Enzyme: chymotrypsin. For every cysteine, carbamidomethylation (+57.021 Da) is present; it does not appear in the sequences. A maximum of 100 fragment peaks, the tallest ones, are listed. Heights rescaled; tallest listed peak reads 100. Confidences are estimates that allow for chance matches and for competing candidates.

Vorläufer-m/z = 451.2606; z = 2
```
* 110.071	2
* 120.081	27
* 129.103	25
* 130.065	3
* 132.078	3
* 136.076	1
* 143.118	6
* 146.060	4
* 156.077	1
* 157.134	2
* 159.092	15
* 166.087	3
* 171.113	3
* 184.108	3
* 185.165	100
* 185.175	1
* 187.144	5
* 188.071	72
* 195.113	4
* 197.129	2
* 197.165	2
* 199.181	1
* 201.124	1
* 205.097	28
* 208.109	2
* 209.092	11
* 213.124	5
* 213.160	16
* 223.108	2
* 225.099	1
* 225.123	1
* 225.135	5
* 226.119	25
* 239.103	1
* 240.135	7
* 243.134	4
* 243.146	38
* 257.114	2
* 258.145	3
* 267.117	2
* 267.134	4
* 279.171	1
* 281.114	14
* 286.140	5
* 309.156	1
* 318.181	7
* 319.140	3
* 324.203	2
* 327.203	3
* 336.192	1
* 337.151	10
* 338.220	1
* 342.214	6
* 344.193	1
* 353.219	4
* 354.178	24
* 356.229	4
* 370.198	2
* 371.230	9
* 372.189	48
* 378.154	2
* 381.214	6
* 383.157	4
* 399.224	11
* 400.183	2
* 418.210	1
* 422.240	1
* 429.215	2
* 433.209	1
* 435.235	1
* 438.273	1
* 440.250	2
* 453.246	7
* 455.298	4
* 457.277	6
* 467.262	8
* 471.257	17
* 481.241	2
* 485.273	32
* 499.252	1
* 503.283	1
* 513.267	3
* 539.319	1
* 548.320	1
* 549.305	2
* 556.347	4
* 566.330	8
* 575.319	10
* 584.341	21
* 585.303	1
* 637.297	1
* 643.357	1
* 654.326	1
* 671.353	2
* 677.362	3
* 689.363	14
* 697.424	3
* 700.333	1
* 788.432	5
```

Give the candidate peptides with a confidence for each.
LVNKELW
Posterior probability: 99%

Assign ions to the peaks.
{"y1 +W": 205.097, "y2 +L": 318.181, "y4 +KE": 575.319, "y5 +N": 689.363, "y6 +V": 788.432, "b2 +LV": 213.160, "b3 +N": 327.203, "b4 +K": 455.298, "b5 +E": 584.341, "b6 +L": 697.424, "y3-H2O": 429.215, "y5-H2O": 671.353, "b4-NH3": 438.273, "b5-H2O": 566.330, "a2": 185.165, "a5": 556.347, "VNK internal": 342.214, "KEL-H2O internal": 353.219, "NKE-H2O internal": 354.178, "KEL internal": 371.230, "NKE internal": 372.189, "VNKE internal": 471.257, "NKEL internal": 485.273, "immonium W": 159.092}

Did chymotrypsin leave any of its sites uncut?
2, C-terminal to L1 and L6.

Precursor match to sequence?
Using the theoretical m/z of 451.2607, one obtains an error of -0.3 ppm.

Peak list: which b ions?
b2, b3, b4, b5 and b6.